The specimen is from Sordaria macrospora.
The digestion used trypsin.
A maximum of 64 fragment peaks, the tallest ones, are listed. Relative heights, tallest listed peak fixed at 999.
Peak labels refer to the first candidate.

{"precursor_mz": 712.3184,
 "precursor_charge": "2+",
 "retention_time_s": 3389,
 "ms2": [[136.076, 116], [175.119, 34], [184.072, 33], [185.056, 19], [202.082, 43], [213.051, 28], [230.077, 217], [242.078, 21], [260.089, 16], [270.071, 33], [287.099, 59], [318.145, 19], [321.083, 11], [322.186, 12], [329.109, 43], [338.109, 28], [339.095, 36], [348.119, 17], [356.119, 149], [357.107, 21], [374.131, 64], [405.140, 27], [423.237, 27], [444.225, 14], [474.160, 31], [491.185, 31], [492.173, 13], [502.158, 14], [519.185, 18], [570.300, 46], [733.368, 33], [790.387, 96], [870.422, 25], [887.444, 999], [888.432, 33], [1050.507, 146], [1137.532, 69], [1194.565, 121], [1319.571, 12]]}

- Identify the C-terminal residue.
  R, arginine.

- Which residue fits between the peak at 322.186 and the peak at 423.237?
  A gap of 101.051 fits threonine (T), residue mass 101.048.

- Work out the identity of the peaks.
  175.12 (y1 +R); 322.19 (y2 +F); 423.24 (y3 +T); 570.30 (y4 +F); 733.37 (y5 +Y); 790.39 (y6 +G); 887.44 (y7 +P); 444.23 (y7²⁺); 1050.51 (y8 +Y); 1137.53 (y9 +S); 1194.57 (y10 +G); 230.08 (b2 +ND); 287.10 (b3 +G); 374.13 (b4 +S); 870.42 (y7-NH3); 213.05 (b2-NH3); 270.07 (b3-NH3); 356.12 (b4-H2O); 357.11 (b4-NH3); 519.19 (b5-H2O); 202.08 (a2); 242.08 (internal-DGS-H2O); 260.09 (internal-DGS); 318.15 (internal-YPG); 136.08 (Imm-Y)

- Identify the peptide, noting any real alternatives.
  NDGSYPGYFTFR
Probability: 99%

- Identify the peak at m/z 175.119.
  Assignment for m/z 175.119: y1, i.e. the last residue (R), charge 1+.

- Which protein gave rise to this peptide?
  Biotin carboxylase (SMACR_09567, A0A8S8ZG96), residues 1286 to 1297.

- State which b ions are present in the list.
  b2, b3 and b4.